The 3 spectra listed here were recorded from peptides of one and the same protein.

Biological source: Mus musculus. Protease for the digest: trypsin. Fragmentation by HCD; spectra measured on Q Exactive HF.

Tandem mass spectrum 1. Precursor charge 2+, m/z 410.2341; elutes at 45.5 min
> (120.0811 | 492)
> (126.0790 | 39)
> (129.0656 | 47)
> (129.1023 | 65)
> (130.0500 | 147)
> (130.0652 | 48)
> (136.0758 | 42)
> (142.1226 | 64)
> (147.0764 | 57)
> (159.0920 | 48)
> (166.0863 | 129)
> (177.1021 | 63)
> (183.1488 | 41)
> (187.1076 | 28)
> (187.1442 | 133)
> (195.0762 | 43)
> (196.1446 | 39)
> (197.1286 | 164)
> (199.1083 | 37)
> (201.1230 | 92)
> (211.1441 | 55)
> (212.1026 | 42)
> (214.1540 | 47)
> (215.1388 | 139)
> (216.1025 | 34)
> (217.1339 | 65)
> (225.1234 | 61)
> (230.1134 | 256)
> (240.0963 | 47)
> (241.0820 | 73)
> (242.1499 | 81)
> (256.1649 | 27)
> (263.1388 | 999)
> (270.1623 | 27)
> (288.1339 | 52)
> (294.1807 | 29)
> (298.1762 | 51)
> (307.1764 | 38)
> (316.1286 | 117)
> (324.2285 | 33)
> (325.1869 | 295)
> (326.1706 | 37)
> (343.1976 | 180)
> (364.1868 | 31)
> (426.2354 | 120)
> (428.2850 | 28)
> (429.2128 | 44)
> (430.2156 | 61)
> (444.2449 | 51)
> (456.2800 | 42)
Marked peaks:
y1 166.0863
y2 263.1388
y3 364.1868
b2 215.1388
b3 343.1976
b4 456.2800
b2-H2O 197.1286
b3-H2O 325.1869
b3-NH3 326.1706
a2 187.1442
a4 428.2850
internal TP 199.1083
internal TQ-H2O 212.1026
internal QL-CO 214.1540
internal TQ 230.1134
internal QL 242.1499
internal TQLT 444.2449
Imm-F 120.0811
Plausible peptides:
  ITQLTPF, 0.95

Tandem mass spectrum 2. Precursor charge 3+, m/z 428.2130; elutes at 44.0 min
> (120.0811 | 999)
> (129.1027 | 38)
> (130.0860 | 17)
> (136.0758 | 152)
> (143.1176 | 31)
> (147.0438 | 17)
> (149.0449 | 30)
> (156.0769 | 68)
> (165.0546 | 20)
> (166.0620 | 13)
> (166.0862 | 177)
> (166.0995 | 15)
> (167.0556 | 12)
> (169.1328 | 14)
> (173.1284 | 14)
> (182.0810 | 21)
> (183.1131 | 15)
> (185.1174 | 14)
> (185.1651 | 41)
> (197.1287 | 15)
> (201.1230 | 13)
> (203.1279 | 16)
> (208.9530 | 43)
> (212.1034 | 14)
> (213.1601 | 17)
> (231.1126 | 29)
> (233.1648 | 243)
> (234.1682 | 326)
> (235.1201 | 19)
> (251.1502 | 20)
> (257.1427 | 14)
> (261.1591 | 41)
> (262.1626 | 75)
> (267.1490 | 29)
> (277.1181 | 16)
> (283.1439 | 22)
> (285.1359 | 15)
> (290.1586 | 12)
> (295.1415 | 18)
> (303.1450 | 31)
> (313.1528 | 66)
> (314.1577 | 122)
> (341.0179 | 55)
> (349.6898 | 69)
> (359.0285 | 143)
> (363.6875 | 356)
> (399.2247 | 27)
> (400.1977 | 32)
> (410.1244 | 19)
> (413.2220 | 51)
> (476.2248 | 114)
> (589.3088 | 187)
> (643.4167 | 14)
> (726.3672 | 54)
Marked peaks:
y1 166.0862
b4 476.2248
b5 589.3088
b6 726.3672
b6++ 363.6875
b7++ 413.2220
y2-H2O 277.1181
internal IH 251.1502
internal HVY 400.1977
Imm-F 120.0811
Imm-Y 136.0758
Plausible peptides:
  RFGDIHVYEF, 0.98

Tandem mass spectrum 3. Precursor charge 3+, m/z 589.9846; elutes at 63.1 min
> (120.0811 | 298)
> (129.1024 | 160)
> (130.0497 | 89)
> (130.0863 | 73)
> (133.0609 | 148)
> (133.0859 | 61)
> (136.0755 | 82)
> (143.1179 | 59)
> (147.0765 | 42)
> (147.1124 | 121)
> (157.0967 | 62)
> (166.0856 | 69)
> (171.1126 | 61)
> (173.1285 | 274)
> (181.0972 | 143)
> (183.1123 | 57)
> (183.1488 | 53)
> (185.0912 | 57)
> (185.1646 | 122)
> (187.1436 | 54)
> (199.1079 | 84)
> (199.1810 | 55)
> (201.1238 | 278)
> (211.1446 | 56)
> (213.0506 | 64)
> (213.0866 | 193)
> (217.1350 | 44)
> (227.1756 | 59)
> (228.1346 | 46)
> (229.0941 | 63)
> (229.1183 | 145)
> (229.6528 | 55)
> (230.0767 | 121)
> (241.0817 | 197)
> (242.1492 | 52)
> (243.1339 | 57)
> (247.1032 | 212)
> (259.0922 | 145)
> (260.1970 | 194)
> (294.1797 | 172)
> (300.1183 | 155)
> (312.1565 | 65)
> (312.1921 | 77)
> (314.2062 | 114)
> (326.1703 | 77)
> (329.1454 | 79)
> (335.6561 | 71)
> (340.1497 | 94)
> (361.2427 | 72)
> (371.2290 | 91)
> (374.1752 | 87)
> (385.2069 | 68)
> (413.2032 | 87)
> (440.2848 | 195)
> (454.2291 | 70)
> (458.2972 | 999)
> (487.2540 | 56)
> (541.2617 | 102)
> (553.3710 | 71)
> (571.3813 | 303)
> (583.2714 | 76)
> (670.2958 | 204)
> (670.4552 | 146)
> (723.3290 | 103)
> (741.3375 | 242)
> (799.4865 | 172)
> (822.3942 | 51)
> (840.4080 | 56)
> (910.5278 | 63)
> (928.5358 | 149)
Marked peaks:
y1 147.1124
y2 260.1970
y3 361.2427
y4 458.2972
y4++ 229.6528
y5 571.3813
y6 670.4552
y7 799.4865
y8 928.5358
b2 185.0912
b3 300.1183
b4 413.2032
b5 541.2617
b6 670.2958
b7 741.3375
b8 840.4080
y1-H2O 129.1024
y1-NH3 130.0863
y4-H2O 440.2848
y5-H2O 553.3710
y8-H2O 910.5278
b7-H2O 723.3290
b8-H2O 822.3942
a2 157.0967
a4 385.2069
internal AV-CO 143.1179
internal AV 171.1126
internal PT-H2O 181.0972
internal LP-CO 183.1488
internal PT 199.1079
internal DL-CO 201.1238
internal LP 211.1446
internal PD 213.0866
internal DL 229.1183
internal EE-H2O 241.0817
internal LQ 242.1492
internal EE 259.0922
internal LPT-H2O 294.1797
internal LPT 312.1921
internal PDL 326.1703
internal QEA 329.1454
internal PDLQ 454.2291
internal PDLQE 583.2714
Plausible peptides:
  SPDLQEAVEEVLPTLK, 0.99

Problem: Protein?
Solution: Long-chain fatty acid transport protein 2 (Slc27a2, O35488).

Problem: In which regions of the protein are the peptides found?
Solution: SPDLQEAVEEVLPTLK (158-173), RFGDIHVYEF (352-361), ITQLTPF (429-435).

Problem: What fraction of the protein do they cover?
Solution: 33 of 620 residues (5%).